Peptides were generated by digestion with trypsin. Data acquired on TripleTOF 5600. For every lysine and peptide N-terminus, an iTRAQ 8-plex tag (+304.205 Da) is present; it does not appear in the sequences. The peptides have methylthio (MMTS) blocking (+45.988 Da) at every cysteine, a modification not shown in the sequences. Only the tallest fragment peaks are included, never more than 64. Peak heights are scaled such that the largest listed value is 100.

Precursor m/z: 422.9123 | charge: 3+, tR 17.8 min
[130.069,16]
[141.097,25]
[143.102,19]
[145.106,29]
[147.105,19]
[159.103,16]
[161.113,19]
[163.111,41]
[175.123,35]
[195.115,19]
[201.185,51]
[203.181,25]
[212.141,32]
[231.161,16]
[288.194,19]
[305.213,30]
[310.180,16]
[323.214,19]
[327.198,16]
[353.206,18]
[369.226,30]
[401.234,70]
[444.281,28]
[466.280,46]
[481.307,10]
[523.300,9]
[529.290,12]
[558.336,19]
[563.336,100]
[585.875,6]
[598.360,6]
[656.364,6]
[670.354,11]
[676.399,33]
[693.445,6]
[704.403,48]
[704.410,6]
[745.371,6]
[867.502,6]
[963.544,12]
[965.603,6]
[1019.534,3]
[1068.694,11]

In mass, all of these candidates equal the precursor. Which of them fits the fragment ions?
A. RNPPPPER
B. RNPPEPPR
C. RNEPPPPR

C.

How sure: fairly confident
Matched peaks:
ion	m/z
y5	563.336
b4²⁺	401.234
b3	704.403
y4	466.280
y1	175.123
a3	676.399
cleaved tag	305.213
y3	369.226
b2-NH3	558.336
b1²⁺	231.161